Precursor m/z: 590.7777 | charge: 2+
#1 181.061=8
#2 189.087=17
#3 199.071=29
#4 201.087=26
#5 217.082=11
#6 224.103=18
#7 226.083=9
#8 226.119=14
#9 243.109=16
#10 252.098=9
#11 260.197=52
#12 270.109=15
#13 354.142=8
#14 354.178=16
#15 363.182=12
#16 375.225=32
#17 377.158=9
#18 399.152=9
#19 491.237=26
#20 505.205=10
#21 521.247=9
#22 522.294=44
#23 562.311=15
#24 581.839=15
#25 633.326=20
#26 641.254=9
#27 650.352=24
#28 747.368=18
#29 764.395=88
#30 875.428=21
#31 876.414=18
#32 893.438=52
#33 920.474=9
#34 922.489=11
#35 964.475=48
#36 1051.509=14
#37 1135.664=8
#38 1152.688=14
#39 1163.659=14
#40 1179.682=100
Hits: {"ESAENQFDLK": "99%"}
Intensity explained: 64%
Cleavages seen: 8 of 9
Neutral mass: 1179.541 Da
Residues whose order the peaks leave open: L9-K10
Peak labels:
ion	m/z
y6	764.40
y7	893.44
y2	260.20
y8	964.48
y4	522.29
y3	375.23
b2-H2O	199.07
internal AE	201.09
y5	650.35
y7-H2O	875.43
y5-NH3	633.33
y7-NH3	876.41
y6-NH3	747.37
a2	189.09
internal NQ	243.11
b3-H2O	270.11
y9	1051.51
b2	217.08
internal NQFD	505.21
b6-H2O	641.25
b4-H2O	399.15

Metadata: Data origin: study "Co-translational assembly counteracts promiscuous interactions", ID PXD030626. The sample analysed here came from Saccharomyces cerevisiae. Recorded for this sample: material: affinity pull-down eluate. Digestion protease: trypsin. MS used: Orbitrap Fusion Lumos. Fragments with a clear isotope pattern were recalculated as singly charged ions.